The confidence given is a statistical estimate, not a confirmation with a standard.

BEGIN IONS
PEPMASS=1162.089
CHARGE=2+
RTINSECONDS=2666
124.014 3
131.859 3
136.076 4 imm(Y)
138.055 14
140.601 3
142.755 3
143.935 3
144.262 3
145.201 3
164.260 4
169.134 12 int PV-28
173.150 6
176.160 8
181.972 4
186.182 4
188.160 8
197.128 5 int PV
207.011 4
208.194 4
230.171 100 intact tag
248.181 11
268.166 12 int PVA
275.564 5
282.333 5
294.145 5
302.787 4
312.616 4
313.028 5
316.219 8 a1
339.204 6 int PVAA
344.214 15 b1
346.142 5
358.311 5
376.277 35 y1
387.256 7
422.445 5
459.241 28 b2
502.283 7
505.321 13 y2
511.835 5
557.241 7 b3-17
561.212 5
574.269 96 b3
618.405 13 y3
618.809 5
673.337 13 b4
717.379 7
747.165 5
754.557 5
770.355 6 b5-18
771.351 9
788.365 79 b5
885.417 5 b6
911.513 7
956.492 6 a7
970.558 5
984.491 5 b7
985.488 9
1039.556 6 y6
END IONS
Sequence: (tmt)-NDDVDPVAASAEYELEK(tmt)
Confidence: 99%
Formula: C95[13C]8H161N21[15N]2O37
Theoretical neutral mass: 2322.1633 Da
Neutral mass: 2322.163 Da

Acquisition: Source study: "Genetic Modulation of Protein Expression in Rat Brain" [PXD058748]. The sample under study is from Rattus norvegicus. Sample details: material: whole brain. Digestion of the proteins employed trypsin. The measurements used Orbitrap Fusion as the mass spectrometer and HCD for fragmentation.